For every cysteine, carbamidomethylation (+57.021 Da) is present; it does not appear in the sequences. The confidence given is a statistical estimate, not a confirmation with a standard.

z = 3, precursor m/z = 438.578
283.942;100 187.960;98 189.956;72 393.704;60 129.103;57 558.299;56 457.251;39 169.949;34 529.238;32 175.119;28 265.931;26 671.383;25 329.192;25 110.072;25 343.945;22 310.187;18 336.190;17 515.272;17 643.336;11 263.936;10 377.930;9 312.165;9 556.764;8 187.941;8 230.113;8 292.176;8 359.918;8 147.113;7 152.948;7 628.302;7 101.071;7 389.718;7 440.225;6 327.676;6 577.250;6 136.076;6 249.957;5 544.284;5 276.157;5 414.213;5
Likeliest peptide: VKDATQITQGPR (very high)
Mods: none; Chemical formula: C55H96N18O19; Monoisotopic mass: 1312.7099 Da; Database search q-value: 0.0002; Source protein: Neural cell adhesion molecule L1 (L1CAM, P32004); Location: 514-525; Residues whose order the peaks leave open: V1-T5, G10-P11
Ion assignments: 558.299 = y(5); 457.251 = y(4); 175.119 = y(1); 671.383 = y(6); 329.192 = y(3); 336.190 = y(6)++; 515.272 = b(5); 643.336 = b(6); 312.165 = y(3)-NH3; 101.071 = imm. Q; 440.225 = y(4)-NH3; 327.676 = y(6)-NH3++

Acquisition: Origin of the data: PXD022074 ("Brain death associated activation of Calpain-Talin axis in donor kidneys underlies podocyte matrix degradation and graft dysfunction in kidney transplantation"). Biological source: Homo sapiens. Cleavage enzyme: trypsin. Note that the instrument was Q Exactive HF.